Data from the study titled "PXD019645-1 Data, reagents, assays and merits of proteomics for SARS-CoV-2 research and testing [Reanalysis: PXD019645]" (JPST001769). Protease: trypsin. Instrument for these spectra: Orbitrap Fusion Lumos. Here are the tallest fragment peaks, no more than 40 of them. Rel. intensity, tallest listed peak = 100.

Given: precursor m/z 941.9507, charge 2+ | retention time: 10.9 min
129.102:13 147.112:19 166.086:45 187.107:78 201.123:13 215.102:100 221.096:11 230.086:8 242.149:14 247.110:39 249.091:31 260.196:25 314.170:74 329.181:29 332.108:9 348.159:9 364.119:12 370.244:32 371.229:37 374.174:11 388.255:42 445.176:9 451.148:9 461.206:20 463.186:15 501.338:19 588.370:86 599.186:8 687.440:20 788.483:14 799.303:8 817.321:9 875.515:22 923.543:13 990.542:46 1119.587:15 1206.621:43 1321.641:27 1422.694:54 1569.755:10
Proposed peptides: {"DVVM[Oxidation]TDSEDSTVSIQIK": "99%"}
Modifications: oxidation on M4; Molecular formula: C77H131N19O33S; Monoisotopic mass: 1881.8877 Da; Precursor error: -0.5 ppm; Matched intensity: 89%; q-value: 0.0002; Residues whose order the peaks leave open: D1-V2
Assigned peaks:
147.112	y1 +K
260.196	y2 +I
388.255	y3 +Q
501.338	y4 +I
588.370	y5 +S
687.440	y6 +V
788.483	y7 +T
875.515	y8 +S
990.542	y9 +D
1119.587	y10 +E
1206.621	y11 +S
1321.641	y12 +D
1422.694	y13 +T
215.102	b2 +DV
314.170	b3 +V
461.206	b4 +M[Oxidation]
129.102	y1-H2O
370.244	y3-H2O
371.229	y3-NH3
187.107	a2
201.123	int. TV
221.096	int. M[Oxidation]T-CO
242.149	int. IQ
247.110	int. VM[Oxidation]
249.091	int. M[Oxidation]T
329.181	int. SIQ
332.108	int. DSE
348.159	int. VM[Oxidation]T
364.119	int. M[Oxidation]TD
451.148	int. M[Oxidation]TDS
463.186	int. VM[Oxidation]TD